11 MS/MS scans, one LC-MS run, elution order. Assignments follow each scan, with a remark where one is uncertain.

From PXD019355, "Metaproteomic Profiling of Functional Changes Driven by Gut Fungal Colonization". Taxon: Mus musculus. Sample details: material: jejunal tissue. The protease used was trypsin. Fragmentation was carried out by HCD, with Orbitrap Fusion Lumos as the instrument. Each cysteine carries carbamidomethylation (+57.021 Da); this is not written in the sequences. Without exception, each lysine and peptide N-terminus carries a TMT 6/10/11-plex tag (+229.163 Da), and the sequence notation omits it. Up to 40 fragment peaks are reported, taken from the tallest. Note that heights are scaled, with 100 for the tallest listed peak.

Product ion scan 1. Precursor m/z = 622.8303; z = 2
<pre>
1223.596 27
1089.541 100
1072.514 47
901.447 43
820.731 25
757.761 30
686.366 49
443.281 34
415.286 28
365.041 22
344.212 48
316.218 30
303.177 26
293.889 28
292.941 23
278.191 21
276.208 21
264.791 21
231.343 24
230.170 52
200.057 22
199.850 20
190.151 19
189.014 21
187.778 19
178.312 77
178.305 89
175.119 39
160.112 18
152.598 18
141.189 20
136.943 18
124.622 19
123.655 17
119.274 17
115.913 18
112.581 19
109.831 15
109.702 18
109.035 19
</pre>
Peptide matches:
* NVENAGQQR, 99%
Molecular formula: C47[13C]4H86N17[15N]O18 | Species: Mus musculus | Termini: one end was not made by the enzyme | Order taken from the database: E3-N4, A5-Q7
Annotation: y1 at 175.119 | whole tag at 230.170 | y2 at 303.177 | a1 at 316.218 | b1 at 344.212 | a2 at 415.286 | b2 at 443.281 | b4 at 686.366 | y8 at 901.447

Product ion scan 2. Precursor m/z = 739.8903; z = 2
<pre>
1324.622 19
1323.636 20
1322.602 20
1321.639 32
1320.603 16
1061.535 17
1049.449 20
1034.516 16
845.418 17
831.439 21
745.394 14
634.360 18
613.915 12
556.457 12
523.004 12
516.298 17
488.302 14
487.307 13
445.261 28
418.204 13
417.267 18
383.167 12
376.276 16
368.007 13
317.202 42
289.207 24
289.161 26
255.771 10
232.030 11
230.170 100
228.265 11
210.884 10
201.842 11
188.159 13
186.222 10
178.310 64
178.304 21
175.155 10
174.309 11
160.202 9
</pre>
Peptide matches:
* SQAAEEEEK, 98%
Molecular formula: C56[13C]8H105N13[15N]2O24 | Species: Mus musculus | Termini: one end was not made by the enzyme | Order taken from the database: A4-E6
Annotation: whole tag at 230.170 | a1 at 289.207 | b1 at 317.202 | y1 at 376.276 | a2 at 417.267 | b2 at 445.261 | y2-H2O at 487.307 | a3 at 488.302 | b3 at 516.298 | y3 at 634.360 | y4-H2O at 745.394 | b6 at 845.418 | y7 at 1034.516

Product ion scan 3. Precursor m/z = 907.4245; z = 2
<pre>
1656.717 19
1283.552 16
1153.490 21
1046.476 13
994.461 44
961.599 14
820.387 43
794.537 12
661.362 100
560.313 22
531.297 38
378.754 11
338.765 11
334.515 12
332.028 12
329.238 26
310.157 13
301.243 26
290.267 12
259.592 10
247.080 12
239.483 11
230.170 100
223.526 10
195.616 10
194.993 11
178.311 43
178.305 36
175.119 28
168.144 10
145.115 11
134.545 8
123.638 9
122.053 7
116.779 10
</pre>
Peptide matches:
* VSDSSDSMDTGAGSIR, 90%
Molecular formula: C68[13C]4H121N20[15N]O31S | Species: Mus musculus | Termini: one end was not made by the enzyme | Order taken from the database: S2-D3, S4-D6, S7-D9, G11-I15
Annotation: y1 at 175.119 | whole tag at 230.170 | a1 at 301.243 | b1 at 329.238 | b3 at 531.297 | y6 at 560.313 | y7 at 661.362 | b6 at 820.387 | y10 at 994.461 | b9 at 1153.490 | y13 at 1283.552

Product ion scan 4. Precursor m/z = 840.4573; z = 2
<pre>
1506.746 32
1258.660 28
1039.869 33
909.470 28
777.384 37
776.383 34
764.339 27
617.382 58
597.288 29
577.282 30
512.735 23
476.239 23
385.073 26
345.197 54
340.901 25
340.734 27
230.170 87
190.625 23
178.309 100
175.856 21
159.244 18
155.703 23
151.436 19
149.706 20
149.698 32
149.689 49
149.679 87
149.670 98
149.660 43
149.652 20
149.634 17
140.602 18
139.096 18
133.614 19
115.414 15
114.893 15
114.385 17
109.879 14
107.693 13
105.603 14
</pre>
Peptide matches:
* DMTAQVTSPSGK, 60%
Annotation: whole tag at 230.170 | b1 at 345.197 | b2 at 476.239 | b3 at 577.282 | y4 at 617.382 | b5 at 776.383

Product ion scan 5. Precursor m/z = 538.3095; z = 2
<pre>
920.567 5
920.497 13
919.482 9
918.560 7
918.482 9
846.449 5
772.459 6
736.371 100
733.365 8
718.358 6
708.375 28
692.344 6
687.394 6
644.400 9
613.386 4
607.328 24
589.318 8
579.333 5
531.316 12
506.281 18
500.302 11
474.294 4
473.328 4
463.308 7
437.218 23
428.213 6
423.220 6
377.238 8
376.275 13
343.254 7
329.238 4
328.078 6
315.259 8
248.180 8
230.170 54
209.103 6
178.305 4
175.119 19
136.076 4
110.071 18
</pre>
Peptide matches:
* IMGIQER, 80%
Annotation: y1 at 175.119 | whole tag at 230.170 | a1 at 315.259 | b1 at 343.254 | b2 at 474.294 | b3 at 531.316 | b4 at 644.400 | y6 at 733.365 | b5 at 772.459

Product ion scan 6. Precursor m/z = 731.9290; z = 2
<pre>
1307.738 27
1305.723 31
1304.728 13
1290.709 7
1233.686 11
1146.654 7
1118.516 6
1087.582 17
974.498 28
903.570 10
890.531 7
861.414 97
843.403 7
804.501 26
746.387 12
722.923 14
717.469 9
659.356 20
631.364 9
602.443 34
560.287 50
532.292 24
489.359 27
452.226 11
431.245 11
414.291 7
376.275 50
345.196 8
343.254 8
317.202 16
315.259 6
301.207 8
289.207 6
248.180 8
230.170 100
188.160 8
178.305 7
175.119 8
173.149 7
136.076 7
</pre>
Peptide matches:
* SNEVSDILK, 99%
Molecular formula: C58[13C]8H113N13[15N]2O21 | Species: Mus musculus | Termini: one end was not made by the enzyme | Order taken from the database: none
Annotation: whole tag at 230.170 | a1 at 289.207 | b1 at 317.202 | y1 at 376.275 | b2 at 431.245 | y2 at 489.359 | a3 at 532.292 | b3 at 560.287 | y3 at 602.443 | a4 at 631.364 | b4 at 659.356 | y4 at 717.469 | parent-H2O^2 at 722.923 | b5 at 746.387 | y5 at 804.501 | b6-H2O at 843.403 | b6 at 861.414 | y6 at 903.570 | b7 at 974.498 | b8 at 1087.582 | y8 at 1146.654

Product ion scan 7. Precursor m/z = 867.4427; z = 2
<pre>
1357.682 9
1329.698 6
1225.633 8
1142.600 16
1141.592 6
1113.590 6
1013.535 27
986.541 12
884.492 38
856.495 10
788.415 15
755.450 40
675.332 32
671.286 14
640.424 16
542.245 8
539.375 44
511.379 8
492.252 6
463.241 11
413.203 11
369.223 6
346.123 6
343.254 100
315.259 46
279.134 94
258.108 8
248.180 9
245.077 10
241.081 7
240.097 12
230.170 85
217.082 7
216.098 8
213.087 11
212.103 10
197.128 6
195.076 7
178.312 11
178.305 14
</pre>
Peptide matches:
* IPVTDEEQTNVPY, 99%
Molecular formula: C74[13C]4H121N16[15N]O27 | Species: Mus musculus | Termini: one end was not made by the enzyme | Order taken from the database: P2-V3, T9-V11, P12-Y13
Annotation: int. PV at 197.128 | int. TN at 216.098 | int. TD at 217.082 | whole tag at 230.170 | int. EQ-H2O at 240.097 | int. DE at 245.077 | int. EQ at 258.108 | y2 at 279.134 | a1 at 315.259 | b1 at 343.254 | int. TDE at 346.123 | int. PVTD at 413.203 | a3 at 511.379 | b3 at 539.375 | int. PVTDE at 542.245 | b4 at 640.424 | int. PVTDEE at 671.286 | b5 at 755.450 | a6 at 856.495 | b6 at 884.492 | b7 at 1013.535 | b8 at 1141.592

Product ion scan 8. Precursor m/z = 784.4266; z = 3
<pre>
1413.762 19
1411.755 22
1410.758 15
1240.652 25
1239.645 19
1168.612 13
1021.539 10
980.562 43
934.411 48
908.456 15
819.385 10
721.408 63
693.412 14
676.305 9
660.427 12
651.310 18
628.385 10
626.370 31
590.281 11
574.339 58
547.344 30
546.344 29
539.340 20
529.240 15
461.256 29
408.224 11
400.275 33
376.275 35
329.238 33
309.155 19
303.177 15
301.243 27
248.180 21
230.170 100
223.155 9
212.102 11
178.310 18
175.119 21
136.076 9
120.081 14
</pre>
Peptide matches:
* SSGIFPPNVQDPGSLSYK, 90%
Molecular formula: C101[13C]8H169N23[15N]2O32 | Species: Mus musculus | Termini: one end was not made by the enzyme | Order taken from the database: S1-G3, P6-D11, P12-L15
Annotation: imm(F) at 120.081 | imm(Y) at 136.076 | whole tag at 230.170 | int. PPN at 309.155 | y1 at 376.275 | int. PPNV at 408.224 | b3 at 461.256 | y2 at 539.340 | a4 at 546.344 | b4 at 574.339 | y3 at 626.370 | int. PPNVQD at 651.310 | a5 at 693.412 | b5 at 721.408 | y7 at 980.562 | b10-NH3 at 1239.645 | b10-NH3 isotope at 1240.652

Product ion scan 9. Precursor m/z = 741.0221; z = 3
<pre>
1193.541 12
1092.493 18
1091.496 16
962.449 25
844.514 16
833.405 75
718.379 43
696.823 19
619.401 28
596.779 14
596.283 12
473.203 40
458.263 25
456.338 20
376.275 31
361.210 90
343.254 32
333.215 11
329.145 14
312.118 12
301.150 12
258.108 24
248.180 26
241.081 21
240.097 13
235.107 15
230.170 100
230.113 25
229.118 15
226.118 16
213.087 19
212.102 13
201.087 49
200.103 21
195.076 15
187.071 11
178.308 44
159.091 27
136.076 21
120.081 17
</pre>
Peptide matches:
* MPPYDEETQAIIDAAQEA, 90%
Molecular formula: C93[13C]4H150N21[15N]O35S | Species: Mus musculus | Termini: one end was not made by the enzyme | Order taken from the database: P3-Y4, T8-A18
Annotation: imm(Y) at 136.076 | y2-H2O at 201.087 | whole tag at 230.170 | int. DAA at 258.108 | int. TQA at 301.150 | y3-H2O at 329.145 | a1 at 333.215 | b1 at 361.210 | b2 at 458.263 | int. PPYD at 473.203 | b4 at 718.379 | b5 at 833.405 | b6 at 962.449 | b7 at 1091.496 | b7 isotope at 1092.493

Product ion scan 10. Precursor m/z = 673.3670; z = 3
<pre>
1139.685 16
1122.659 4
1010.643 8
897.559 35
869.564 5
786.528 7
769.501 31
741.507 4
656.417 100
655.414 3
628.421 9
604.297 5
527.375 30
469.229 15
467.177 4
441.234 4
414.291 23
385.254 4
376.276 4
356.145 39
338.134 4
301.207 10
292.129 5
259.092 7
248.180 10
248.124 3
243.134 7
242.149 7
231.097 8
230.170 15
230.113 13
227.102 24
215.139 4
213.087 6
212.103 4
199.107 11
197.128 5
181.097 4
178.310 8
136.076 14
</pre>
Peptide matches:
* ALLELQLEPEELYQT, 50%
* ALLELQLEPEEIYQT, 50%
The sequence fits with Ile and with Leu.
Annotation (best match): imm(Y) at 136.076 | int. EP-CO at 199.107 | int. LE-CO at 215.139 | int. EP at 227.102 | y2-H2O at 230.113 | whole tag at 230.170 | y2-NH3 at 231.097 | int. LQ at 242.149 | int. LE at 243.134 | y2 at 248.124 | int. EE at 259.092 | int. YQ at 292.129 | b1 at 301.207 | int. EPE-H2O at 338.134 | int. EPE at 356.145 | b2 at 414.291 | int. LEPE at 469.229 | b3 at 527.375 | a4 at 628.421 | b4 at 656.417 | a5 at 741.507 | b5 at 769.501 | a6 at 869.564 | b6 at 897.559 | b7 at 1010.643 | b8-NH3 at 1122.659 | b8 at 1139.685

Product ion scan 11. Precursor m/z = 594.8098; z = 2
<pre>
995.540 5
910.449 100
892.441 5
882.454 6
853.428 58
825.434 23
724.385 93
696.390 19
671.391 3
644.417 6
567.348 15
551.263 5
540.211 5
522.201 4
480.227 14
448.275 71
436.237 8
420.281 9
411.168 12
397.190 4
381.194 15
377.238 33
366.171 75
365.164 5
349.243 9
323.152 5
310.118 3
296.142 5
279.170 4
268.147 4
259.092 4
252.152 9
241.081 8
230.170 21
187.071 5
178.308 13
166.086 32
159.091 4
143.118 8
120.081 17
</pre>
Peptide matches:
* FAFEEGLF, 99%
Molecular formula: C56[13C]4H82N9[15N]O15 | Species: Mus musculus | Termini: one end was not made by the enzyme | Order taken from the database: F3-E4
Annotation: imm(F) at 120.081 | y1 at 166.086 | int. EG at 187.071 | whole tag at 230.170 | int. EE-H2O at 241.081 | int. EE at 259.092 | y2 at 279.170 | a1 at 349.243 | b1 at 377.238 | a2 at 420.281 | b2 at 448.275 | a3 at 567.348 | a4 at 696.390 | b4 at 724.385 | a5 at 825.434 | b5 at 853.428 | a6 at 882.454 | b6-H2O at 892.441 | b6 at 910.449